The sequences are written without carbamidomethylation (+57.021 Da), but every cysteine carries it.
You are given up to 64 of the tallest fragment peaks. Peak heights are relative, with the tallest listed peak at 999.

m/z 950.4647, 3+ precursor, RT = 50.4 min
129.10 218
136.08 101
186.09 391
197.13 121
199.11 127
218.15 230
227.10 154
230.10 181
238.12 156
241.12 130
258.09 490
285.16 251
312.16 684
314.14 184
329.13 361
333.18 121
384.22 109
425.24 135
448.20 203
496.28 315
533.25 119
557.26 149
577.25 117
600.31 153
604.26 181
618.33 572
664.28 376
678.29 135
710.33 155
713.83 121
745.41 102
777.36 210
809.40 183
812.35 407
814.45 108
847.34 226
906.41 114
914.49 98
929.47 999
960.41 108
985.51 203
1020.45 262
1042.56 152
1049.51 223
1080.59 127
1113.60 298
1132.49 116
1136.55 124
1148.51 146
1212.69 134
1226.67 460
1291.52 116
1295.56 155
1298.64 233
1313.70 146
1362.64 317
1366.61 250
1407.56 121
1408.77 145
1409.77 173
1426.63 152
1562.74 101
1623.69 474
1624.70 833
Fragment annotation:
b8 929.47
y14 iso1 1624.70
internal-PVD 312.16
b5 618.33
y14 1623.69
b11 1226.67
y14^2+ 812.35
y6 664.28
internal-PCA 329.13
internal-PVDIA 496.28
b10 1113.60
y9 1020.45
y12 1366.61
y2 218.15
y1-H2O 129.10
y7 777.36
y4 448.20
internal-PCAFQ 604.26
b5-H2O 600.31
b9 1042.56
y10 1148.51
internal-IPVD 425.24
y3 333.18
y5 577.25
y8 906.41
b7 814.45
Candidates:
1. KAW[Dioxidation]SIPVDIALPCAFQNELSEDDAK, probability 0.85
Modified residues: dioxidation on W3
Elemental formula: C125H193N31O43S
Calculated mass: 2848.3589 Da
Precursor mass error: +4.7 ppm
Matched intensity: 57%
Bonds covered: 16 of 24
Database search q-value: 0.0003
Measured neutral mass: 2848.372 Da
Residues the ladder does not order: K1-I5, P6-V7, P12-C13, A14-F15, A24-K25

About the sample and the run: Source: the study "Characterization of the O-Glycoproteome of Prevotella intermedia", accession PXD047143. Sample organism: Prevotella intermedia ATCC 25611 = DSM 20706. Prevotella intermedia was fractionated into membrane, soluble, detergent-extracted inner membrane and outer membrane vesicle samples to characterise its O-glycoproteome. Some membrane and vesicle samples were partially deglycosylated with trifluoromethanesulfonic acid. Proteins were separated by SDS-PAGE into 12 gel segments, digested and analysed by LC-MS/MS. Recorded for this sample: strain: ATCC 25611. The sample was digested using trypsin. Measured on Orbitrap Fusion Lumos.